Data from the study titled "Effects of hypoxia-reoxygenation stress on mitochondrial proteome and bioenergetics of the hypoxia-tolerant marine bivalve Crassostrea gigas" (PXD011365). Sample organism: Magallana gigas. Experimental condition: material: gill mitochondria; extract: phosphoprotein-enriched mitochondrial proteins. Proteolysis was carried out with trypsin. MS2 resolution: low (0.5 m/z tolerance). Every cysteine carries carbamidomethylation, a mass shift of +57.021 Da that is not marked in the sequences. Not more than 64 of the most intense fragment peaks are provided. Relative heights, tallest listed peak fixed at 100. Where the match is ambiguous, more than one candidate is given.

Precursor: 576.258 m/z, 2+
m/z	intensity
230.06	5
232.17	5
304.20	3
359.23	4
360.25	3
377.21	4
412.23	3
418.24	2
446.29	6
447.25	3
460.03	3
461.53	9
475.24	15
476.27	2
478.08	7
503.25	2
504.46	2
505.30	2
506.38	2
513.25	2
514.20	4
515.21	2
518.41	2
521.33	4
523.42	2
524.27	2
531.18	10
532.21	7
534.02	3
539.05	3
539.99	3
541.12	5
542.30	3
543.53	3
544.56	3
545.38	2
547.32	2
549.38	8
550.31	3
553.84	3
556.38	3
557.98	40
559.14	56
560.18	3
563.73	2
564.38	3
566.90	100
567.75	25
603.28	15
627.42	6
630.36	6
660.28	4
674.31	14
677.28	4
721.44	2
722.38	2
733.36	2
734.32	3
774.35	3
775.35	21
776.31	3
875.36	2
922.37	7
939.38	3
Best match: DNFTAQGNER (99%)
Mods: none
Elemental formula: C46H70N16O19
Theoretical neutral mass: 1150.5003 Da
Explained intensity: 49%
Order not shown by the fragments: D1-N2, E9-R10
Interpreted peaks: 230.06 -> b(2); 304.20 -> y(2); 377.21 -> b(3); 418.24 -> y(3); 461.53 -> y(8) 2+; 475.24 -> y(4); 476.27 -> y(4) iso1; 478.08 -> b(4); 531.18 -> b(5)-H2O; 549.38 -> b(5); 550.31 -> b(5) iso1; 566.90 -> parent-H2O 2+; 603.28 -> y(5); 660.28 -> b(6)-NH3; 674.31 -> y(6); 677.28 -> b(6); 734.32 -> b(7); 775.35 -> y(7); 776.31 -> y(7) iso1; 922.37 -> y(8)